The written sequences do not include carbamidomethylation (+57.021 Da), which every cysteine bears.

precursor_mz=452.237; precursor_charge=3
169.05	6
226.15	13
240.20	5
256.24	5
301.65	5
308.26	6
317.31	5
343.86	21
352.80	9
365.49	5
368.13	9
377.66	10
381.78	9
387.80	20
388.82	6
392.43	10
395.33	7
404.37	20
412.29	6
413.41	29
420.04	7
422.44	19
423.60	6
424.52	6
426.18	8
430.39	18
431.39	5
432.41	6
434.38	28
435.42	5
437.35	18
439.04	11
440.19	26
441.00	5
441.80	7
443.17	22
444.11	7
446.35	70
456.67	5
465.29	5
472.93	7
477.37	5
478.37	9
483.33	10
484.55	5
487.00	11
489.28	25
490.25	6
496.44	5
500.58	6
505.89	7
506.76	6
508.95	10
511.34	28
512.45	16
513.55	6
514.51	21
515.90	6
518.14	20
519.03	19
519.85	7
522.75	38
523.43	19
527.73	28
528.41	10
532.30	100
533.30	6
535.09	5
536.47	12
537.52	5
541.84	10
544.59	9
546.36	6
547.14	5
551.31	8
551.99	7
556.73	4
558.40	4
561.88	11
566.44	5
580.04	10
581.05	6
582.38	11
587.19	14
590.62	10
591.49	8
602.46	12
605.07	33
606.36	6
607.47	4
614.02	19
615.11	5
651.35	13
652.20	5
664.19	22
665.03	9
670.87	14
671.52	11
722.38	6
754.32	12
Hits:
* RYAMEAHLVHK | high, 98%
Calculated mass: 1353.6976 Da
Matched intensity: 15%
Bond coverage: 6 of 10
From protein: Carbonic anhydrase (CAH3, Q39588)
Residues: 173-183
Organism: Chlamydomonas reinhardtii
Measured neutral mass: 1353.689 Da
Interpreted peaks:
352.80 → y6^2 or b6-18^2
430.39 → b7^2
446.35 → p-18^3
487.00 → b8^2
496.44 → y4
536.47 → b9^2
605.07 → b10^2
651.35 → b5
652.20 → b5 iso1
722.38 → b6

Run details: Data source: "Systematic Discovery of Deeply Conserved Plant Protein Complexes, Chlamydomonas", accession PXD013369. Organism of origin: Chlamydomonas reinhardtii. Conditions of this sample: run type: fraction series; strain: UTEX 2337 (cell wall-less); material: whole cells; extract: nuclear extract (CelLytic PN kit); method: size exclusion fractionation (BioSep-SEC-s4000), Orbitrap Fusion; fraction: 34. Protease: trypsin. MS2 resolution: low (0.5 m/z tolerance).